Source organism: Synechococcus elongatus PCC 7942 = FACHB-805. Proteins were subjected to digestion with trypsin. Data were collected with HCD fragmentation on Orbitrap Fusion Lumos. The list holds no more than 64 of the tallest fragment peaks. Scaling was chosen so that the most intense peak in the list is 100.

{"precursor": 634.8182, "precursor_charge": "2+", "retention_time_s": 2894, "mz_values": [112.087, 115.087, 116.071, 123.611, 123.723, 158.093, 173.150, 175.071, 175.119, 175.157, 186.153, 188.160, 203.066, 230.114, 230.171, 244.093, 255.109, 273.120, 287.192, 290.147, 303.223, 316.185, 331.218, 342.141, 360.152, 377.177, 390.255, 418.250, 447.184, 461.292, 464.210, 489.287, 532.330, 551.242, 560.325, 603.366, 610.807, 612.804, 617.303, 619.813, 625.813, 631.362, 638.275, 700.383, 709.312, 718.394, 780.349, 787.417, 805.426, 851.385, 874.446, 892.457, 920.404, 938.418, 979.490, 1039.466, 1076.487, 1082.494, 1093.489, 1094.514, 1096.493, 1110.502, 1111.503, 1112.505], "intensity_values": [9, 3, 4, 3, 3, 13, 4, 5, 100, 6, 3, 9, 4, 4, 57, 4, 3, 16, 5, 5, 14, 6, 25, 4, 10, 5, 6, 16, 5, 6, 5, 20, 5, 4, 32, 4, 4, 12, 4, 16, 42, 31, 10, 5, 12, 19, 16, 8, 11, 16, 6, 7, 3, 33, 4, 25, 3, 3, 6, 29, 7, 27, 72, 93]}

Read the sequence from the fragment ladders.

Charge 2+ and m/z 634.8182 put the neutral mass of the precursor at 1267.622 Da.

y series, reading in from the C-terminus, initial value water plus a proton (19.018):
y1 175.119: +156.101 = R
y2 290.147: +115.028 = D
y3 377.177: +87.030 = S
y4 464.210: +87.033 = S
y5 551.242: +87.032 = S
y6 638.275: +87.033 = S
y7 709.312: +71.037 = A
y8 780.349: +71.037 = A
y9 851.385: +71.036 = A
y10 938.418: +87.033 = S
From the last y ion up to MH+: 330.21 = T with the terminal +229.16

b ladder, read from the N-terminal end, beginning with a proton (1.007):
b1 331.218: +330.211 = T with the terminal +229.16
b2 418.250: +87.032 = S
b3 489.287: +71.037 = A
b4 560.325: +71.038 = A
b5 631.362: +71.037 = A
b6 718.394: +87.032 = S
b7 805.426: +87.032 = S
b8 892.457: +87.031 = S
b9 979.490: +87.033 = S
b10 1094.514: +115.024 = D
Remaining mass between the last b ion and MH+ - H2O: 156.10 = R

The matching sequence is [+229.1629]-TSAAASSSSDR, which has a calculated mass of 1267.621 Da.

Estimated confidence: very strong
Ions assigned: 175.119 y1, 290.147 y2, 377.177 y3, 464.210 y4, 551.242 y5, 638.275 y6, 709.312 y7, 780.349 y8, 851.385 y9, 938.418 y10, 331.218 b1, 418.250 b2, 489.287 b3, 560.325 b4, 631.362 b5, 718.394 b6, 805.426 b7, 892.457 b8, 979.490 b9, 1094.514 b10, 158.093 y1-NH3, 273.120 y2-NH3, 360.152 y3-NH3, 447.184 y4-NH3, 920.404 y10-H2O, 700.383 b6-H2O, 787.417 b7-H2O, 874.446 b8-H2O, 303.223 a1, 390.255 a2, 461.292 a3, 532.330 a4, 603.366 a5, 625.813 parent-H2O^2+, 175.071 int(SS), 203.066 int(SD), 230.114 int(SAA), 112.087 imm R-NH3, 230.171 intact tag